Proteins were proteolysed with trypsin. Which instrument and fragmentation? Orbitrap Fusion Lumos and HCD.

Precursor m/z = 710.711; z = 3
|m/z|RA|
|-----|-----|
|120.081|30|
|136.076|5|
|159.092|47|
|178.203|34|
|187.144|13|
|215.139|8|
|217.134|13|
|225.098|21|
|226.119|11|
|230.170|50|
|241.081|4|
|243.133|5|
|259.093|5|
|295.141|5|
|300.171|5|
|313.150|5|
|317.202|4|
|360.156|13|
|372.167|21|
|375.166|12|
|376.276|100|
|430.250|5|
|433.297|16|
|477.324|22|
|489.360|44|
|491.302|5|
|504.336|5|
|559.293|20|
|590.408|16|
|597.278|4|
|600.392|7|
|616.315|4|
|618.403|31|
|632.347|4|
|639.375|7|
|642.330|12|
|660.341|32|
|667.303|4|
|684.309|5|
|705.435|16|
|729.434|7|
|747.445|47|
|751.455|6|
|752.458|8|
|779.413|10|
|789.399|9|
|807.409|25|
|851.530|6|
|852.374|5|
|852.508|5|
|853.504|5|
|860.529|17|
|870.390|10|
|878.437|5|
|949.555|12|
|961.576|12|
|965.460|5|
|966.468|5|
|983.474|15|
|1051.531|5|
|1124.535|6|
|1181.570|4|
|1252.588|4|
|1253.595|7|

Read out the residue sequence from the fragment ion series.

For precursor m/z 710.711 and charge 3+: neutral mass 2129.111 Da.

y series, read from the C-terminus, beginning at water plus a proton (19.018):
y1 376.276: +357.258 = K(+229.16)
y2 489.360: +113.084 = L/I
y3 618.403: +129.043 = E
y4 747.445: +129.042 = E
y5 860.529: +113.084 = L/I
y6 961.576: +101.047 = T
The last y ion falls 1168.54 short of MH+, which corresponds to an unresolved gap

For the b series, read from the N-terminus and start from a proton (1.007):
b2 225.098: +224.091 = a gap that could be H + S
b3 372.167: +147.069 = F
b5 597.278: +225.111 = a gap that could be P + Q
b6 684.309: +87.031 = S
b7 870.390: +186.081 = W
b8 983.474: +113.084 = L/I

Given the precursor mass, the b ion at 983.474 and the y ion at 961.576 break bonds that are 186.08 apart: W

Partial sequence: [224.091]F[225.111]SWLWTLEELK(+229.16). L = Leu or Ile.

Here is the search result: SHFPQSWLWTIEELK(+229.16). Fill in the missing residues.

SH accounts for the 224.091 gap (calc. 224.091).
PQ accounts for the 225.111 gap (calc. 225.111).
Whole peptide: calculated 2129.115 Da, measured 2129.111.

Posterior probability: 99%
Peaks accounted for:
mz,ion
376.276,y1
489.360,y2
618.403,y3
747.445,y4
860.529,y5
961.576,y6
225.098,b2
372.167,b3
597.278,b5
684.309,b6
870.390,b7
983.474,b8
600.392,y3-H2O
729.434,y4-H2O
852.374,b7-H2O
965.460,b8-H2O
1252.588,b10-H2O
187.144,int(TI-CO)
215.139,int(TI)
226.119,int(PQ)
241.081,int(EE-H2O)
243.133,int(IE)
259.093,int(EE)
295.141,int(PQS-H2O)
300.171,int(WL)
313.150,int(PQS)
120.081,imm(F)
159.092,imm(W)
230.170,intact tag
966.468,b8-H2O isotope
1253.595,b10-H2O isotope